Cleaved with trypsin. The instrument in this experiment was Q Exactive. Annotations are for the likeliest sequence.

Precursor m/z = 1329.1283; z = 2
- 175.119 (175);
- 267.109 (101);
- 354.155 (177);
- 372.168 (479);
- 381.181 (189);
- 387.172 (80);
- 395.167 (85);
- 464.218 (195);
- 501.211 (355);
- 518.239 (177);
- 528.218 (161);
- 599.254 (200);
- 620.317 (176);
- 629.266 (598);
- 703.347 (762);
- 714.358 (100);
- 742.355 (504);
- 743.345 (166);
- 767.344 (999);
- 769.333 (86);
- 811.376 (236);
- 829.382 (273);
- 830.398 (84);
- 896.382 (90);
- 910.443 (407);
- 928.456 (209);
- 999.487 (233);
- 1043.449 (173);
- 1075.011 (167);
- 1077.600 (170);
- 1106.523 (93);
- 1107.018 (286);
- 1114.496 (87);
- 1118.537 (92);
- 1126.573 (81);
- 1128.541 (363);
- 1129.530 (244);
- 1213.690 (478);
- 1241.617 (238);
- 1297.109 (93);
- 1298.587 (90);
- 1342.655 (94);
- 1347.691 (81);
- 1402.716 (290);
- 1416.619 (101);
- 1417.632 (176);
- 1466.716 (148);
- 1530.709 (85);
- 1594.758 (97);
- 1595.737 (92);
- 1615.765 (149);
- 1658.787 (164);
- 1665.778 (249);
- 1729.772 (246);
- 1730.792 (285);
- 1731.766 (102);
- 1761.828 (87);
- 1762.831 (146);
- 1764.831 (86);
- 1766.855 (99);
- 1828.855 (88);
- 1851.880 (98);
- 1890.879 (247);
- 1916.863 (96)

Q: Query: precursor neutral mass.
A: By the relation M = (m/z − 1.00728) × 2, M is 2656.242 Da.

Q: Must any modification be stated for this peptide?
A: Yes, this peptide carries oxidation on M21 and oxidation on M22.

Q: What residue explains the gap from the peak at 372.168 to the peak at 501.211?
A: With a residue mass of 129.043, glutamate (E) matches the gap of 129.043.

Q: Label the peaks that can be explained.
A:
| m/z | ion |
|---|---|
| 267.109 | int(HE) |
| 354.155 | b3-H2O |
| 372.168 | b3 |
| 395.167 | int(HEQ) |
| 501.211 | b4 |
| 599.254 | y5 |
| 629.266 | b5 |
| 703.347 | y7-CH4SO |
| 714.358 | a6 |
| 742.355 | b6 |
| 767.344 | y7 |
| 811.376 | b7-H2O |
| 829.382 | b7 |
| 896.382 | y8 |
| 910.443 | b8-H2O |
| 928.456 | b8 |
| 999.487 | b9 |
| 1043.449 | y9 |
| 1114.496 | y10 |
| 1128.541 | b10 |
| 1241.617 | b11 |
| 1297.109 | precursor-CH4SO++ |
| 1342.655 | b12 |
| 1416.619 | y13 |
| 1665.778 | y16-CH4SO |
| 1729.772 | y16 |
| 1761.828 | b16 |
| 1762.831 | b16 M+1 |
| 1828.855 | y17 |
| 1851.880 | y18-CH4SO |
| 1890.879 | b17 |

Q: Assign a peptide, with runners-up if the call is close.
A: AYHEQLSVAEITNSAFEPASM(+15.99)M(+15.99)AK (confidence 0.99)